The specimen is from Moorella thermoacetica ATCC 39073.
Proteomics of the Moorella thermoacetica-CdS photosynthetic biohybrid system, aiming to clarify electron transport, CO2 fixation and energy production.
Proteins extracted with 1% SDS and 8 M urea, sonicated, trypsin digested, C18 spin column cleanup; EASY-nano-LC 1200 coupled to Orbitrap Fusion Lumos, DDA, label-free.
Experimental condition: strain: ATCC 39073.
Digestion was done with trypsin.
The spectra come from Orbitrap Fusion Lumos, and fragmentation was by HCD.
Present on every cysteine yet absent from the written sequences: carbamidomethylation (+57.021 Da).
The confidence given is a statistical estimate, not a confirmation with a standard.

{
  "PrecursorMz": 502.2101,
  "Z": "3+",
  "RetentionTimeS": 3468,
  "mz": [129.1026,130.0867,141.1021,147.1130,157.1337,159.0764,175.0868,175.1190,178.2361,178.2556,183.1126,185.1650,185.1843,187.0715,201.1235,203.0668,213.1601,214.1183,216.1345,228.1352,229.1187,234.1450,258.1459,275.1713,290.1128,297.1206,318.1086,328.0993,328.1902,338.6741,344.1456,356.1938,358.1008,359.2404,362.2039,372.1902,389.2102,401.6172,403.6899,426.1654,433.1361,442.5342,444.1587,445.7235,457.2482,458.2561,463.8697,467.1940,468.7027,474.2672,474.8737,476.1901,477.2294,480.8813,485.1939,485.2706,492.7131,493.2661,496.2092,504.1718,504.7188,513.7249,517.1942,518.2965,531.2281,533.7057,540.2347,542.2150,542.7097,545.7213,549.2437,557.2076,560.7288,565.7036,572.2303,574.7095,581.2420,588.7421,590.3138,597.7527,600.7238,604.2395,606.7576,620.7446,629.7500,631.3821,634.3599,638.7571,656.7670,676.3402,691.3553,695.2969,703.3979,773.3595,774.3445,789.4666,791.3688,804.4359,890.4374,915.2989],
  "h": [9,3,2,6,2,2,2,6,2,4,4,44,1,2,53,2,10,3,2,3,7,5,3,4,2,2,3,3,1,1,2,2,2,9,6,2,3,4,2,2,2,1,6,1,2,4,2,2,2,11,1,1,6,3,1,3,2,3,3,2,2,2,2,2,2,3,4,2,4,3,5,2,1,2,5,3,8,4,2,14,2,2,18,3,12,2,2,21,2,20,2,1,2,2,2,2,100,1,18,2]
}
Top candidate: DLDASDM[+15.9949]LIDGASK, carrying a calcium ion in place of two protons (+37.947 Da) at an undetermined site (very likely)
Organism: Moorella thermoacetica
Measured neutral mass: 1503.608 Da
What each peak is:
147.1130: y1 +K
234.1450: y2 +S
362.2039: y4 +GA
477.2294: y5 +D
590.3138: y6 +I
703.3979: y7 +L
545.7213: y10^2 +SD[+37.9469]M[+15.9949]
581.2420: y11^2 +A
638.7571: y12^2 +D
695.2969: y13^2 +L
463.8697: y13^3
229.1187: b2 +DL
344.1456: b3 +D
915.2989: b8
129.1026: y1-H2O
130.0867: y1-NH3
216.1345: y2-H2O
513.7249: y10-CH4SO^2
549.2437: y11-CH4SO^2
572.2303: y11-H2O^2
606.7576: y12-CH4SO^2
629.7500: y12-H2O^2
201.1235: a2
496.2092: precursor-H2O^3